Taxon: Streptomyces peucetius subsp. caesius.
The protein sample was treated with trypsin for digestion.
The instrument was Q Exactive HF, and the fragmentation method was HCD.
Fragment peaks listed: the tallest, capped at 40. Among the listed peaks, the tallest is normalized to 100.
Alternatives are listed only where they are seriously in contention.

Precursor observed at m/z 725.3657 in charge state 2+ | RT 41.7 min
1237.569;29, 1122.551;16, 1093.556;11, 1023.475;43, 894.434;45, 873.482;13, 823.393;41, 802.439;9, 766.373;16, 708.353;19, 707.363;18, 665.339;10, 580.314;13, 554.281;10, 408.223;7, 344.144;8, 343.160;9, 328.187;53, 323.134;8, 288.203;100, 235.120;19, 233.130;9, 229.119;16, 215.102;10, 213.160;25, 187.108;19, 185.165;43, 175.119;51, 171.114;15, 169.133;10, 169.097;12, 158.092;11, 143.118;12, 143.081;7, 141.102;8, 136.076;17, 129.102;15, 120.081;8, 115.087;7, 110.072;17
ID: VLDVEAGGEYEIR (0.99)
Modifications: none | Theoretical neutral mass: 1448.7147 Da | Precursor error: +1.5 ppm | Matched intensity: 69% | Bond coverage: 9 of 12 | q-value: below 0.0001 | Measured neutral mass: 1448.717 Da | Residues the ladder does not order: V1-L2, G8-E9, Y10-E11
Identified fragments: 136.08 is imm(Y), 158.09 is y1-NH3, 175.12 is y1, 185.17 is a2, 187.11 is internal DV-CO, 213.16 is b2, 215.10 is internal DV, 229.12 is internal LD, 288.20 is y2, 328.19 is b3, 344.14 is internal DVE, 580.31 is y4, 766.37 is y6, 823.39 is y7, 894.43 is y8, 1023.48 is y9, 1122.55 is y10, 1237.57 is y11